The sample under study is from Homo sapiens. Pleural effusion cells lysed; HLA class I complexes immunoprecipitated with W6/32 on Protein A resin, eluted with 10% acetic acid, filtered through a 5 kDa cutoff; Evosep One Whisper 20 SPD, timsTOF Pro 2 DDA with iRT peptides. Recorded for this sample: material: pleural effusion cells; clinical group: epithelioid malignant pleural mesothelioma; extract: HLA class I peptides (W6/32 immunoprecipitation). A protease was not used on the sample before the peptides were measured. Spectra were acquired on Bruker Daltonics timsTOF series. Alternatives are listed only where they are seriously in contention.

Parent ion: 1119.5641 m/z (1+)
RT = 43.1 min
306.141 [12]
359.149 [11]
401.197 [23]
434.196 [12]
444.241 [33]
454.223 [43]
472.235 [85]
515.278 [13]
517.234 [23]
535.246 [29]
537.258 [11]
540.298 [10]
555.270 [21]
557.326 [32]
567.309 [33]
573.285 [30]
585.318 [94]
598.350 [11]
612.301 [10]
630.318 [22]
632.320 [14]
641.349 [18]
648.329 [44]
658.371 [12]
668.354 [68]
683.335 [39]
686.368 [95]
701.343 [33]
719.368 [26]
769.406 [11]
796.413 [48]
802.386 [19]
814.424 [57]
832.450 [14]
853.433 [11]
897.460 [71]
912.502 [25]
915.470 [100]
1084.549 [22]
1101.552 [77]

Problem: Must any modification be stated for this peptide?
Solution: Nope.

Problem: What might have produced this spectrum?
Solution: SEALALTQTW (prob. 0.99)

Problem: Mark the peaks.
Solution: 306.141 -> y2+, 401.197 -> b4+, 434.196 -> y3+, 444.241 -> a5+, 454.223 -> b5-H2O+, 472.235 -> b5+, 517.234 -> y4-H2O+, 535.246 -> y4+, 557.326 -> a6+, 567.309 -> b6-H2O+, 585.318 -> b6+, 630.318 -> y5-H2O+, 648.329 -> y5+, 658.371 -> a7+, 668.354 -> b7-H2O+, 686.368 -> b7+, 719.368 -> y6+, 796.413 -> b8-H2O+, 814.424 -> b8+, 832.450 -> y7+, 897.460 -> b9-H2O+, 915.470 -> b9+, 1101.552 -> precursor-H2O+